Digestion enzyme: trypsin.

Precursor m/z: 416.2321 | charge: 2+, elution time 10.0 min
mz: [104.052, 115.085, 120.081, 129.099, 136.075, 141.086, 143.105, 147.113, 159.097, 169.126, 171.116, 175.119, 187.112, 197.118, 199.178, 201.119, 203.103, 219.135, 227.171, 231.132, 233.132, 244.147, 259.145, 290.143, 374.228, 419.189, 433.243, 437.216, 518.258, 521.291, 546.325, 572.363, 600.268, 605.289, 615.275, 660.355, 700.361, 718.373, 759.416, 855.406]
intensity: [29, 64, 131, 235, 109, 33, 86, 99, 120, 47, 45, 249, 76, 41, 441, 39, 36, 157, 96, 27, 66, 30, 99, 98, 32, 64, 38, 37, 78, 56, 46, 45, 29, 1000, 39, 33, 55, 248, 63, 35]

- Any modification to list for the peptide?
  No modifications to list.

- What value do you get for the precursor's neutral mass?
  830.450 Da, which is the difference m/z − 1.00728 multiplied by 2.

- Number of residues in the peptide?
  Peptide length = 7 residues.

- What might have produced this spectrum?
  LLSVEDR
Estimated probability: 99%

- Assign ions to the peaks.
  {"y1": 175.12, "a2": 199.18, "y2": 290.14, "y3": 419.19, "y4": 518.26, "y5": 605.29, "y6-H2O": 700.36, "y6": 718.37}

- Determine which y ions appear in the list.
  y1, y2, y3, y4, y5 and y6.